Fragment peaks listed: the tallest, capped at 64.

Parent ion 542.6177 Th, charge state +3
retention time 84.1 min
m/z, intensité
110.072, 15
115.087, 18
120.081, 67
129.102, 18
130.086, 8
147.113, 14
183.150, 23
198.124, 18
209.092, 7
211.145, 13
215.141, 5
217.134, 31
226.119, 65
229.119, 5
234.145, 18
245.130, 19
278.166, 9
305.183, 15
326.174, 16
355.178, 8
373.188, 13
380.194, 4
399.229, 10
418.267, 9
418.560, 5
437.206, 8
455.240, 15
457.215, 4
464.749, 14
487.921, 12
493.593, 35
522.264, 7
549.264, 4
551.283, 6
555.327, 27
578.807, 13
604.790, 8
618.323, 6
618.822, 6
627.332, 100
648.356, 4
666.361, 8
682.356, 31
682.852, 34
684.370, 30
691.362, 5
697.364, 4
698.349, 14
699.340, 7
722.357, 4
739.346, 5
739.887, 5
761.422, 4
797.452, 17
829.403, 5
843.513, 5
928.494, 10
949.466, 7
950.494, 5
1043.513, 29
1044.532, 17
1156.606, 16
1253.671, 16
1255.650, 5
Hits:
1. FPQPLN(deam)MLEHLASK (0.99)
Modifications: deamidation on N6; Chemical formula: C74H116N18O21S; Calculated monoisotopic mass: 1624.8283 Da; Explained intensity: 86%; Backbone bonds with an ion: 13 of 13; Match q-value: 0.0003; Observed mass: 1624.831 Da
Ion assignments:
imm(H)	110.072
imm(F)	120.081
y1-H2O	129.102
y1-NH3	130.086
y1	147.113
int(PL-CO)	183.150
int(PQ-CO)	198.124
int(PL)	211.145
a2	217.134
int(PQ)	226.119
int(LN(deam))	229.119
y2	234.145
b2	245.130
y5^2	278.166
y3	305.183
int(PLN(deam))	326.174
b3-H2O	355.178
b3	373.188
int(LEH)	380.194
y7^2	399.229
y4	418.267
y11^3	418.560
int(PLN(deam)M)	457.215
y8^2	464.749
y13^3	493.593
y9^2	522.264
int(PQPLN(deam))	551.283
y5	555.327
y10^2	578.807
b10^2	604.790
y11-H2O^2	618.323
y11-NH3^2	618.822
y11^2	627.332
y6-H2O	666.361
y12-H2O^2	682.356
y12-NH3^2	682.852
y6	684.370
y12^2	691.362
b6	698.349
int(PLN(deam)MLE)	699.340
y13^2	739.887
y7	797.452
y8	928.494
y9	1043.513
y10	1156.606
y11	1253.671

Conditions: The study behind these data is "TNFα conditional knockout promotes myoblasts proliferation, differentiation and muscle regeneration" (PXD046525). The sample material stems from Mus musculus. The study asks how loss of TNFα in muscle affects myoblast differentiation and which proteins in the TNFα pathway change. Primary myoblasts from floxed control and TNFα conditional knockout mice were differentiated for 2 days, and their nuclear and cytoplasmic proteins were profiled separately. The sample: material: primary myoblasts; genotype: floxed control (Tnf flox); time: 2 days differentiation; extract: cytoplasmic protein fraction. Proteolytic enzyme: trypsin. Mass spectrometer: Orbitrap Exploris 480. Fragmentation method: HCD.